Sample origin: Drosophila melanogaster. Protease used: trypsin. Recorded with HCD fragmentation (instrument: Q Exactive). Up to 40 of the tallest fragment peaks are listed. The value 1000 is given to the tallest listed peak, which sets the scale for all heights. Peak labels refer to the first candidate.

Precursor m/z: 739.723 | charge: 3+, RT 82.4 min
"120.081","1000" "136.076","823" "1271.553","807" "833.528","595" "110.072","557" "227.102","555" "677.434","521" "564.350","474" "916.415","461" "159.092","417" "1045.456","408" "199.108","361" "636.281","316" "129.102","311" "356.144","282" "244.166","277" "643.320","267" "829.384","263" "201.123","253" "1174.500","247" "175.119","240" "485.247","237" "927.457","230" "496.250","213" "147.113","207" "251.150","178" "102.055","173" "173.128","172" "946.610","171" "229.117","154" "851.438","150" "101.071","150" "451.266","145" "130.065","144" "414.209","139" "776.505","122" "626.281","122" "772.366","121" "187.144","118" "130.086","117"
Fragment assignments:
  175.119 y1+
  496.250 y4+
  643.320 y5+
  772.366 y6+
  829.384 y7+
  916.415 y8+
  1045.456 y9+
  1174.500 y10+
  1271.553 y11+
  636.281 y11++
  251.150 b2+
  451.266 b4+
  564.350 b5+
  677.434 b6+
  776.505 b7+
  833.528 b8+
  946.610 b9+
  173.128 int. LS-CO
  199.108 int. PE-CO
  201.123 int. LS
  227.102 int. PE
  356.144 int. PEE
  102.055 immonium E
  110.072 immonium H
  120.081 immonium F
  136.076 immonium Y
Potential peptides:
#1 HLSLLLVGLPEESGEFGYTR - 99%
PTMs: none
Elemental formula: C101H157N25O31
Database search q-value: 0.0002
Protein: Nucleoporin Nup37 (Nup37, Q9VBU8)
Species: Drosophila melanogaster
Order not fixed by the main ion series: H1-L2, S3-L4, G17-T19